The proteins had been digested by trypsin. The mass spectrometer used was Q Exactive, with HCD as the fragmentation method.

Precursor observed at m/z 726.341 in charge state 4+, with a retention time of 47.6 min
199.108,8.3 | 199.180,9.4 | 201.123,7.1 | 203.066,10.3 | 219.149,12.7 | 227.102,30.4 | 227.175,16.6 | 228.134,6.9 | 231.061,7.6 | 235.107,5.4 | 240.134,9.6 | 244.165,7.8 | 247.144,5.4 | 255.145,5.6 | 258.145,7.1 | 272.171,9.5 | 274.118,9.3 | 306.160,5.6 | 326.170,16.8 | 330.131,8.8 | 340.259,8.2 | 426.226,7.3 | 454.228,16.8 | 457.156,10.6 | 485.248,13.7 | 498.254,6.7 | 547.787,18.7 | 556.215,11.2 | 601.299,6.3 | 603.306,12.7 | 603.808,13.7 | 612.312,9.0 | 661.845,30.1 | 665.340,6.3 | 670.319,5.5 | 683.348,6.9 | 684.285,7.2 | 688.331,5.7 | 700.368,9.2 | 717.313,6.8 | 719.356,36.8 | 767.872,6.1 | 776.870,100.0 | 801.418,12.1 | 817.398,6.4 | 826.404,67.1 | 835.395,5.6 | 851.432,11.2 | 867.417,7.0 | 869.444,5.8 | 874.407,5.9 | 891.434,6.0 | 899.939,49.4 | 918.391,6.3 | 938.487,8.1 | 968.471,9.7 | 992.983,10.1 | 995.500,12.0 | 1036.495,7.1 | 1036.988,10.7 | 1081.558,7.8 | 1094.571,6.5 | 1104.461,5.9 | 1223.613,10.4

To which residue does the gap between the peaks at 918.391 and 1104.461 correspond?
The gap equals 186.070 and corresponds to tryptophan (W), which has a residue mass of 186.079.

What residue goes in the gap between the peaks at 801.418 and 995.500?
They sit 194.082 apart, and that matches histidine (H) with carbamidomethylation (residue mass 194.080).

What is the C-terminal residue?
R, that is, arginine.

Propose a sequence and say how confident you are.
DDPEVQFSWFVDDVEVH(cam)TAQTQPR (90%)

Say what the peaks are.
199.108 → PE-CO internal
203.066 → a2
219.149 → FV-CO internal
227.102 → PE internal
228.134 → VQ internal
231.061 → b2
235.107 → FS internal
247.144 → FV internal
255.145 → y2-NH3
272.171 → y2
274.118 → SW internal
326.170 → PEV internal
330.131 → VDD internal
454.228 → PEVQ internal
457.156 → b4
498.254 → y8^2+
547.787 → y9^2+
601.299 → PEVQF internal
603.306 → y10-H2O^2+
603.808 → y10-H2O^2+ 13C
612.312 → y10^2+
661.845 → y11^2+
683.348 → y6-NH3
684.285 → b6
688.331 → PEVQFS internal
700.368 → y6
719.356 → y12^2+
767.872 → y13-H2O^2+
776.870 → y13^2+
801.418 → y7
817.398 → y14-H2O^2+
826.404 → y14^2+
891.434 → y22^3+
899.939 → y15^2+
918.391 → b8
992.983 → y16^2+
995.500 → y8
1036.495 → y17^2+
1036.988 → y17^2+ 13C
1094.571 → y9
1104.461 → b9
1223.613 → y10

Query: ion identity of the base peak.
m/z 776.870, ion y13^2+, the last 13 residues (DDVEVHTAQTQPR), charge 2+.